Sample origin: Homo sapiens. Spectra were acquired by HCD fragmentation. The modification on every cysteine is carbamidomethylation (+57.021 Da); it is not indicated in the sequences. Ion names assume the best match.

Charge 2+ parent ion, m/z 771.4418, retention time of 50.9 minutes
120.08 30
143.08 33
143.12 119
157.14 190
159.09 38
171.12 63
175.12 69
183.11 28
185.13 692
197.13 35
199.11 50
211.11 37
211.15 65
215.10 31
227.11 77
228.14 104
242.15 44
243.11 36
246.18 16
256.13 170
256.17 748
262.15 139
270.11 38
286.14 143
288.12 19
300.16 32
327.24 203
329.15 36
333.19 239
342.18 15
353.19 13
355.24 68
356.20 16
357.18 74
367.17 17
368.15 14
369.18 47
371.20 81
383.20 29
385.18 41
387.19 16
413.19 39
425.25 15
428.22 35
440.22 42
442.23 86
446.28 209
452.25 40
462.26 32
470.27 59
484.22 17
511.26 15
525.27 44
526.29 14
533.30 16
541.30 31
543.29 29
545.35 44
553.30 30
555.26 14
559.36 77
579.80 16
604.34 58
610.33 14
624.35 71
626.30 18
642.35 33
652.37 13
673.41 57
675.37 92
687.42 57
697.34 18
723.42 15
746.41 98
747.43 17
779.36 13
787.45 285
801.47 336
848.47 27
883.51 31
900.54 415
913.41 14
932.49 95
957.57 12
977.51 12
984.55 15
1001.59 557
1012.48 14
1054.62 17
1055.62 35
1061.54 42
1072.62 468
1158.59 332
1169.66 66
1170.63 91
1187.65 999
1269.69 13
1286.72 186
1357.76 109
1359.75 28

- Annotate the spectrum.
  {"y1 +R": 175.12, "y6": 687.42, "y7 +N": 801.47, "y8 +V": 900.54, "y9 +T": 1001.59, "y10 +A": 1072.62, "y11 +D": 1187.65, "y12 +V": 1286.72, "y13 +A": 1357.76, "b2 +LA": 185.13, "b3 +A": 256.17, "b4 +V": 355.24, "b5 +D": 470.27, "b6 +A": 541.30, "b7 +T": 642.35, "y8-NH3": 883.51, "y9-NH3": 984.55, "y11-NH3": 1170.63, "y12-NH3": 1269.69, "b5-H2O": 452.25, "b7-H2O": 624.35, "a2": 157.14, "a4": 327.24, "internal-AA": 143.08, "internal-AV-CO": 143.12, "internal-AV": 171.12, "internal-VD": 215.10, "internal-AAV": 242.15, "internal-DAT-H2O": 270.11, "internal-AVD": 286.14, "internal-DAT": 288.12, "internal-AAVD": 357.18, "internal-VDAT": 387.19}

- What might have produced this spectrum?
  LAAVDATVNKALAER
Estimated probability: 0.99
Competing matches: nothing close

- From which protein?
  Protein disulfide-isomerase A5 (PDIA5, Q14554), residues 332 to 346.

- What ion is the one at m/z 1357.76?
  m/z 1357.76 is assigned as y13, that is, the last 13 residues (AVDATVNKALAER), charge 1+.

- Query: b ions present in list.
  b2, b3, b4, b5, b6 and b7.

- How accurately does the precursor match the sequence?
  The theoretical value, m/z 771.4359, yields a relative error of +7.6 ppm.